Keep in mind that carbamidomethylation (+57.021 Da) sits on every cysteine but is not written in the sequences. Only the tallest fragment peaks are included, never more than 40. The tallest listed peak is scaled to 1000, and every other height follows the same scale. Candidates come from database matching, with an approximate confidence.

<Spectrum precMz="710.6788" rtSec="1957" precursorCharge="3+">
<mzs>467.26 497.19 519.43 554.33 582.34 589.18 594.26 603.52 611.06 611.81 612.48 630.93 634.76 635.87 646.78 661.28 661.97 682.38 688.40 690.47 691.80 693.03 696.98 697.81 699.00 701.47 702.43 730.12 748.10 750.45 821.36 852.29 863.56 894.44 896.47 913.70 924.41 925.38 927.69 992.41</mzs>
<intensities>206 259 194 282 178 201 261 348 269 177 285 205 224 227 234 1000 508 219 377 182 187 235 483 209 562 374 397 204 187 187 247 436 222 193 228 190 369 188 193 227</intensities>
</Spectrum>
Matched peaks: 750.45 = y6; 821.36 = y7 +A; 634.76 = y11++; 691.80 = y12++ +N; 467.26 = b9++; 992.41 = b18++
Interpretation: ASQKGYLNATDCADFLVEK
ID confidence: 0.90
Molecular formula: C92H144N24O32S | Calculated monoisotopic mass: 2129.0099 Da | Intensity explained: 11% | Bonds covered: 6 of 18 | Protein's organism: Trichococcus patagoniensis | Order taken from the database: A1-L7, T10-C12, D14-E18

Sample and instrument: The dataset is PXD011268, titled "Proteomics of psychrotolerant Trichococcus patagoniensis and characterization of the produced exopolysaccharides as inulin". Sample: Trichococcus patagoniensis. Recorded for this sample: strain: DSM 18806T; material: cells; treatment: growth at 30 °C; extract: French press lysate, in-gel tryptic digest; fraction: gel slice b. The protease here was trypsin. The measurements used LTQ Orbitrap as the mass spectrometer and CID for fragmentation. Fragment masses are of low resolution, good to about 0.5 m/z.